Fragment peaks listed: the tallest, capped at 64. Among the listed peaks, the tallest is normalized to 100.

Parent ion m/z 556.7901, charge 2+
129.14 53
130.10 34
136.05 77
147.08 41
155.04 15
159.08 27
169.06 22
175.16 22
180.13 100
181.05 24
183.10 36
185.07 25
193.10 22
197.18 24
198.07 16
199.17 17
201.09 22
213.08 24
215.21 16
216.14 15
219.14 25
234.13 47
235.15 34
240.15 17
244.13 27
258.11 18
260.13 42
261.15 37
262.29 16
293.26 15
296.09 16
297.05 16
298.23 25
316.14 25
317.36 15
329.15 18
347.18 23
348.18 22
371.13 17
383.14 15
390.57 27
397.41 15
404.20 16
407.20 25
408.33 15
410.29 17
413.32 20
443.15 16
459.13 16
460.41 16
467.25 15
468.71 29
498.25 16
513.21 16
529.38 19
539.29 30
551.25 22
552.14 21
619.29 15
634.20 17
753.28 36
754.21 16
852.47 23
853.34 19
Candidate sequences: unknown
Observed mass: 1111.566 Da

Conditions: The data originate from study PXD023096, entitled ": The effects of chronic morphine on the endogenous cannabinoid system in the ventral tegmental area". The sample was sourced from Rattus norvegicus. Sample conditions: strain: Sprague Dawley; material: ventral tegmental area tissue; extract: RIPA lysate, SDS-PAGE in-gel trypsin digest. Source instrument: Orbitrap Fusion Lumos. MS2 resolution: low (0.5 m/z tolerance).